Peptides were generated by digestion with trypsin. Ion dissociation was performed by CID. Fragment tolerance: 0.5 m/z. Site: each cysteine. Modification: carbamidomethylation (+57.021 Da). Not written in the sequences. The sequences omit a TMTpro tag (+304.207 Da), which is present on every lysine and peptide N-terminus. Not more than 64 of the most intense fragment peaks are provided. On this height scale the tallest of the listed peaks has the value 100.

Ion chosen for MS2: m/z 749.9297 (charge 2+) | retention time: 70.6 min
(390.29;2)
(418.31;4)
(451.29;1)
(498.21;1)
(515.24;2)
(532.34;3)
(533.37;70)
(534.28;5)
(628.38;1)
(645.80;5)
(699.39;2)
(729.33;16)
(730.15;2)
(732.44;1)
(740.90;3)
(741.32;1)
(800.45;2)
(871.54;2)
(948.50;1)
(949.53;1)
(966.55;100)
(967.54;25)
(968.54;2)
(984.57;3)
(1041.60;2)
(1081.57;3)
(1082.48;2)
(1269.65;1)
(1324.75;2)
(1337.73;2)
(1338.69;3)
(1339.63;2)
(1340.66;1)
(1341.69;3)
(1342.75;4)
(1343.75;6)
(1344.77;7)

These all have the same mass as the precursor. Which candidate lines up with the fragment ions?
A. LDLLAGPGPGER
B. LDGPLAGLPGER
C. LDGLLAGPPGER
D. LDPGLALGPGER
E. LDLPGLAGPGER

D fits best. Ion types: b and y; matched: 8 for A, 10 for B, 6 for C, 12 for D and 10 for E.

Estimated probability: 99%
Annotated peaks:
390.29	a1
418.31	b1
532.34	y11-H2O++
533.37	b2
534.28	b2 M+1
740.90	p-H2O++
800.45	b5
871.54	b6
948.50	y10-H2O
966.55	y10
967.54	y10 M+1
984.57	b7
1041.60	b8
1081.57	y11
1082.48	y11 M+1
1324.75	b11